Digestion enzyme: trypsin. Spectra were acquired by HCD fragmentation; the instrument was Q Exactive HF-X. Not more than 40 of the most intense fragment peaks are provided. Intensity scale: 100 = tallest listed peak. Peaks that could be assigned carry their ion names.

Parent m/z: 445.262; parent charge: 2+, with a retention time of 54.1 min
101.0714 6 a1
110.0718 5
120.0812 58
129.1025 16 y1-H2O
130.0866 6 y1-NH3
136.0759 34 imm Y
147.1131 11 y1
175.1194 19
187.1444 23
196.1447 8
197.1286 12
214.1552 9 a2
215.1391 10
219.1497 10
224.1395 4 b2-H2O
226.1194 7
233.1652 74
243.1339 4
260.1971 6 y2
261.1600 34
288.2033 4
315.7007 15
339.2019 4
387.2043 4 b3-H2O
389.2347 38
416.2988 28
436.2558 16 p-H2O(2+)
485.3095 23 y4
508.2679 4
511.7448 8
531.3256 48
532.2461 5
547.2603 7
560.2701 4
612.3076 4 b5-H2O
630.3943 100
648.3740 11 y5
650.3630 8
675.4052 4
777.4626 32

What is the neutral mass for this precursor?
Mass (neutral) 888.509 Da, computed as (m/z − 1.00728) × 2.

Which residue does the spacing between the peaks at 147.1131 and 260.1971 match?
The match is leucine or isoleucine (L/I): gap 113.0840, residue mass 113.0841.

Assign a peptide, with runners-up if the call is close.
#1 QIYPQLK (99%)
Probable co-eluting peptide: LFVDKIR, 2+, precursor 445.78. Ions: 175.1194 [y1] | 261.1600 [b2] | 288.2033 [y2] | 416.2988 [y3] | 531.3256 [y4] | 630.3943 [y5] | 777.4626 [y6]